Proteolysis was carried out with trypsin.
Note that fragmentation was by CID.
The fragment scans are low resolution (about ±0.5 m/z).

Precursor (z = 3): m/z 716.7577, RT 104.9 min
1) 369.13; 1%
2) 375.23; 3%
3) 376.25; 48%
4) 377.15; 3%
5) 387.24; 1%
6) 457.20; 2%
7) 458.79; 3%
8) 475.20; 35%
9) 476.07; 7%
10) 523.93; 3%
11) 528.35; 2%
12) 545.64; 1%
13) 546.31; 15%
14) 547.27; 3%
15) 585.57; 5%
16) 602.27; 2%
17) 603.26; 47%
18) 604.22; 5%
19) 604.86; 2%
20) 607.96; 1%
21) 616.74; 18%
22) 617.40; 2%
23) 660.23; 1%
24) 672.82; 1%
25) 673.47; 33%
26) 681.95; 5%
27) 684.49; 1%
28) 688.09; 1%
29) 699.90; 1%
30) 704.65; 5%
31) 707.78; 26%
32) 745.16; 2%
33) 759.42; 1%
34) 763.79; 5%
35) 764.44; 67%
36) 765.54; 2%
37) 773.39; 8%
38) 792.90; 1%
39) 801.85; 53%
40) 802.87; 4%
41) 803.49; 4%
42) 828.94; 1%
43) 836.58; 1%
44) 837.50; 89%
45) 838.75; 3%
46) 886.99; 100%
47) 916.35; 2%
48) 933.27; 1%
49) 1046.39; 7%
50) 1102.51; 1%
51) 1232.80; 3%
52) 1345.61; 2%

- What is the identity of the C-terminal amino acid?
  Lysine [K].

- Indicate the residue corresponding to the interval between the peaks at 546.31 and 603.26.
  Gap: 56.95 | Match: glycine (G) | Residue mass: 57.02

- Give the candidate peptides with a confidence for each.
  [TMT6plex]-IFNTNNLWISLGAVK[TMT6plex] (almost certain, 99%)

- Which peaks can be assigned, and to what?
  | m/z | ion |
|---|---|
| 376.25 | y1 |
| 377.15 | y1 isotope |
| 458.79 | y7^2 |
| 475.20 | y2 |
| 476.07 | y2 isotope |
| 523.93 | b7^2 |
| 546.31 | y3 |
| 547.27 | y3 isotope |
| 603.26 | y4 |
| 616.74 | b8^2 |
| 673.47 | b9^2 |
| 707.78 | b10-H2O^2 |
| 773.39 | b11^2 or y12^2 |
| 801.85 | b12^2 |
| 803.49 | y6 |
| 837.50 | b13^2 |
| 886.99 | b14^2 |
| 1046.39 | b7 |
| 1232.80 | b8 |
| 1345.61 | b9 |

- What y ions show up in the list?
  y1, y2, y3, y4, y6 and y7.

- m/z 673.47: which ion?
  m/z 673.47: b9^2, the first 9 residues (IFNTNNLWI), charge 2+.

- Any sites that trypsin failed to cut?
  Missed cleavages: none.